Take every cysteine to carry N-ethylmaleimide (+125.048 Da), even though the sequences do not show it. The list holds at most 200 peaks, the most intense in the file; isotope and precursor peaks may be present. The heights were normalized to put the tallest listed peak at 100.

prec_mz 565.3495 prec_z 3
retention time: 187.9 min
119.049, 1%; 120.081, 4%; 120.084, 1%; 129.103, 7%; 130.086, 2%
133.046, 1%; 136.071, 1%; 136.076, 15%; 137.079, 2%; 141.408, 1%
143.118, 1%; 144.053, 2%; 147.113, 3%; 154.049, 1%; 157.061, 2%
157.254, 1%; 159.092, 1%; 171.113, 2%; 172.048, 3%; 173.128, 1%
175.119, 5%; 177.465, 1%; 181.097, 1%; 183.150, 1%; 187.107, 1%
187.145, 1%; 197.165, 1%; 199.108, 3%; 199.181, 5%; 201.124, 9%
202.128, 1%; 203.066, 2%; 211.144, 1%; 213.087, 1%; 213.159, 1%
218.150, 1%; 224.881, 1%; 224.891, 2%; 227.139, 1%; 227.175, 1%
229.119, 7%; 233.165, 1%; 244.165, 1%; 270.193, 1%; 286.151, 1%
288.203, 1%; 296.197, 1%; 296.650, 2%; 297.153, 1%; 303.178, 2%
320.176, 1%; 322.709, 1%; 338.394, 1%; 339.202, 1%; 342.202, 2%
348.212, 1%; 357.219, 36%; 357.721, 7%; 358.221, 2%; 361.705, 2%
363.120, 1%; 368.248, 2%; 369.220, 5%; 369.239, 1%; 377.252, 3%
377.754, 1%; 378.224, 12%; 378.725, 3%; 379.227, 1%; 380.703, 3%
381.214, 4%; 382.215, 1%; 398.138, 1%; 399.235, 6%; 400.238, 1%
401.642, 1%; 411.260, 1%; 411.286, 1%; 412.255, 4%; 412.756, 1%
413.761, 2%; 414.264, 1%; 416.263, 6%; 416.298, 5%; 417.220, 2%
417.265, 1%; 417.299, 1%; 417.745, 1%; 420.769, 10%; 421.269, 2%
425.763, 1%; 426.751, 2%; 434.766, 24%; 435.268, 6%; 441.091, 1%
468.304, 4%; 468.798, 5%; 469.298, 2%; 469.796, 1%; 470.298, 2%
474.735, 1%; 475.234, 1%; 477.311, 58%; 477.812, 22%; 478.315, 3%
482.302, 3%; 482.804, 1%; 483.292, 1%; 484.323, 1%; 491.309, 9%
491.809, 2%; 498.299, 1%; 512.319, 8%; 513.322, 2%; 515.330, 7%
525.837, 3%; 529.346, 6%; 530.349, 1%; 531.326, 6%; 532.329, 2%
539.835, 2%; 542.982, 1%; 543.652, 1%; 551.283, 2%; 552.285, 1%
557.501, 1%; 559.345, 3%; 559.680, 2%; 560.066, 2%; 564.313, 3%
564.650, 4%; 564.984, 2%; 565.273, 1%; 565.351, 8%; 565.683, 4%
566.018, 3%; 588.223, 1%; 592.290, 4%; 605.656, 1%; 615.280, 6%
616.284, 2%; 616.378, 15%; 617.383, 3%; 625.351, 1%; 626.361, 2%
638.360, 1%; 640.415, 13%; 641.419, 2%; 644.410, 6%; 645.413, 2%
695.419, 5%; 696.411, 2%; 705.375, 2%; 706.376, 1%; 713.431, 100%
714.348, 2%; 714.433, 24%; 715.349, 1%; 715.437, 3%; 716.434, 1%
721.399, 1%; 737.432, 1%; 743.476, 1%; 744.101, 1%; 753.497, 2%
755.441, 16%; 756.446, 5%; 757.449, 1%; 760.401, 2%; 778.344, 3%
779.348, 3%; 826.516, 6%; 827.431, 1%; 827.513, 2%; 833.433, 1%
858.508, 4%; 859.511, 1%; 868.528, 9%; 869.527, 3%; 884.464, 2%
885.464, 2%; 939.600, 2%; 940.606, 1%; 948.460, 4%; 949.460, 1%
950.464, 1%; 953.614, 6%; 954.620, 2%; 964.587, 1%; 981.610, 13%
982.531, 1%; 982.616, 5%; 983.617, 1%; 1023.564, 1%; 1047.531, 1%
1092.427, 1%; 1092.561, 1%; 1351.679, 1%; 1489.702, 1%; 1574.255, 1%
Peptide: RLELKDLLPTVLQR, firm
PTMs: none; Backbone bonds with an ion: 12 of 13; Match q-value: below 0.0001; Order not shown by the fragments: R1-L2
Labelled peaks: 713.431: y6, 357.219: y6 2+, 434.766: b7 2+, 714.433: y6 13C, 755.441: b6, 616.378: y5, 640.415: b5, 981.610: b8, 378.224: b6 2+, 868.528: b7, 491.309: b8 2+, 201.124: int(TV), 512.319: b4, 565.351: prec 3+, 357.721: y6 2+ 13C, 515.330: y4, 229.119: int(DL), 435.268: b7 2+ 13C, 399.235: b3, 416.263: y3, 826.516: y7, 953.614: a8, 531.326: b9-NH3 2+, 695.419: y6-H2O, 175.119: y1, 982.616: b8 13C, 756.446: b6 13C, 369.220: b6-H2O 2+, 199.181: int(LL-CO), 565.683: prec 3+ 13C, 199.108: int(PT), 869.527: b7 13C, 715.437: y6 13C2, 378.725: b6 2+ 13C, 566.018: prec 3+ 13C2, 559.345: prec-H2O 3+, 617.383: y5 13C, 482.302: b8-H2O 2+, 491.809: b8 2+ 13C, 539.835: b9 2+, 342.202: int(DLL), 696.411: y6-NH3, 358.221: y6 2+ 13C2, 939.600: y8, 559.680: prec-H2O 3+ 13C, 954.620: a8 13C, 470.298: int(LKDL), 171.113: int(PT-CO), 303.178: y2, 413.761: y7 2+, 513.322: b4 13C, 641.419: b5 13C, 827.513: y7 13C, 737.432: b6-H2O, 286.151: y2-NH3, 484.323: a4, 348.212: y6-H2O 2+, 482.804: b8-H2O 2+ 13C, 716.434: y6 13C3, 983.617: b8 13C2, 181.097: int(PT-H2O), 414.264: y7 2+ 13C, 227.175: int(LL), 757.449: b6 13C2, 270.193: b2, 940.606: y8 13C, 964.587: b8-NH3, 411.260: int(LPTV), 211.144: int(LP), 425.763: b7-H2O 2+, 379.227: b6 2+ 13C2, 173.128: int(TV-CO), 183.150: int(LP-CO), 202.128: int(TV) 13C, 498.299: y4-NH3, 213.159: int(VL), 400.238: b3 13C, 417.265: y3 13C

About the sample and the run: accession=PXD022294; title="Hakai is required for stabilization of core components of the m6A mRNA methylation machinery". Organism: Drosophila melanogaster. Experimental condition: strain: S2R+; material: cells; genotype: control knockdown (lacZ dsRNA). The protein sample was treated with trypsin for digestion. Setup: Q Exactive Plus, HCD.